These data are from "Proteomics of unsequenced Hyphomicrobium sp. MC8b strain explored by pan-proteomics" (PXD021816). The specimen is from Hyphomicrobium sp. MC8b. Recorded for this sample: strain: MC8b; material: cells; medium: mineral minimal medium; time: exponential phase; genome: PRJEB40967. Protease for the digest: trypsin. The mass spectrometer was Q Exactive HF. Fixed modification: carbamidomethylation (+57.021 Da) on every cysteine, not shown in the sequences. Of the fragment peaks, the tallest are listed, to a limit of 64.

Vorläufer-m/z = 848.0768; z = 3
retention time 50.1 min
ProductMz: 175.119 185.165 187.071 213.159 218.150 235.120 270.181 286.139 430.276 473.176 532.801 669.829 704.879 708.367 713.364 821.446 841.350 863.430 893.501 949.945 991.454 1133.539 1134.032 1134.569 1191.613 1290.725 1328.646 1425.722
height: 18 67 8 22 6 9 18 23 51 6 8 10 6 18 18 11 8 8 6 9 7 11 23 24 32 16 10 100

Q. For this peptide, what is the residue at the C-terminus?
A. R, that is, arginine.

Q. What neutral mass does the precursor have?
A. Mass (neutral) 2541.209 Da, computed as (m/z − 1.00728) × 3.

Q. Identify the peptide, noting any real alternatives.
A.
- IVGEVM[Oxidation]GDYHPHGNQAIYDALAR (confident, 99%)

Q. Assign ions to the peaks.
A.
- y1, 175.119
- y4, 430.276
- y6, 708.367
- y7, 821.446
- y11, 1191.613
- y13, 1425.722
- y13²⁺, 713.364
- y15²⁺, 863.430
- b2, 213.159
- b3, 270.181
- a2, 185.165
- int(GE), 187.071
- int(HP), 235.120
- int(VGE), 286.139
- int(GDYH), 473.176